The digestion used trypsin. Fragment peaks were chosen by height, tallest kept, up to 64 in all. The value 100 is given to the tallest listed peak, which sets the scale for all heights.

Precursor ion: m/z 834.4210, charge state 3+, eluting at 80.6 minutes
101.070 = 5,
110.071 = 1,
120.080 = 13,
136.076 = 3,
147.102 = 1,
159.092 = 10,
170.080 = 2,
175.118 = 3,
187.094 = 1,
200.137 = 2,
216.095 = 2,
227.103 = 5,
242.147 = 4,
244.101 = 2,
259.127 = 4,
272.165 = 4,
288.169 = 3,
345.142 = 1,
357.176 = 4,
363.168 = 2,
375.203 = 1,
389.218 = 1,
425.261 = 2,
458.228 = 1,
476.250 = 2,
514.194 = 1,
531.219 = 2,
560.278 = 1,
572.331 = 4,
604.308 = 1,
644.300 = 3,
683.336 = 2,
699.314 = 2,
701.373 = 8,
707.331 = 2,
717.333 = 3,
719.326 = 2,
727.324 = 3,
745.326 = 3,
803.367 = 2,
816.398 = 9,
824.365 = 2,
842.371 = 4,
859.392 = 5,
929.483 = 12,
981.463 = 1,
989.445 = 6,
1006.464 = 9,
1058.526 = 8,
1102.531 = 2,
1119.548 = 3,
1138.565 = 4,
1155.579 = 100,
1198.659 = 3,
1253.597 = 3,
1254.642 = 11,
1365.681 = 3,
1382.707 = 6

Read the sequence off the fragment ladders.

The precursor sits at m/z 834.4210 with charge 3+, so the neutral mass is 2500.241 Da.

The y series is read from the C-terminus and starts from water plus a proton (19.018):
y1 175.118: +156.100 = R
y3 425.261: +250.143 = a mass that would fit H + L/I
y4 572.331: +147.070 = F
y5 701.373: +129.042 = E
y6 816.398: +115.025 = D
y7 929.483: +113.085 = L/I
y8 1058.526: +129.043 = E
y9 1155.579: +97.053 = P
y10 1254.642: +99.063 = V
y11 1382.707: +128.065 = Q
Last y ion to whole peptide (MH+): 1118.54 = a gap, not read here

b ions read from the N-terminal end; the starting point is a proton (1.007):
b? 531.219: +530.212 = a gap, not read here
b? 644.300: +113.081 = L/I
b? 859.392: +215.092 = a mass that would fit N + T, or Q + S
b? 1006.464: +147.072 = F
b? 1119.548: +113.084 = L/I

Combined: <530.212>L<215.092>FLQVPELDEF<250.143>R. These steps give only the mass of each gap. Leu and Ile weigh the same, so both are written L.

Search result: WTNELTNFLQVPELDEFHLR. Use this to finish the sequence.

Gap 530.212 -> WTNE (530.213)
Gap 215.092 -> TN (215.091)
Gap 250.143 -> HL (250.143)
Its calculated mass is 2500.239 Da, and the precursor gives 2500.241.

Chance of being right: 0.99
Ions assigned: immonium Q at 101.070, immonium H at 110.071, immonium F at 120.080, immonium W at 159.092, y_1 at 175.118, int. PE at 227.103, int. TNE at 345.142, int. NEL at 357.176, int. TNF at 363.168, int. NFL at 375.203, int. FLQ at 389.218, y_3 at 425.261, int. LTNF at 476.250, b_4-NH3 at 514.194, b_4 at 531.219, y_4 at 572.331, b_5 at 644.300, y_11-NH3++ at 683.336, y_5 at 701.373, y_6 at 816.398, b_7-NH3 at 842.371, b_7 at 859.392, y_7 at 929.483, b_8-NH3 at 989.445, b_8 at 1006.464, y_8 at 1058.526, b_9 at 1119.548, y_9 at 1155.579, y_10 at 1254.642, y_11-NH3 at 1365.681, y_11 at 1382.707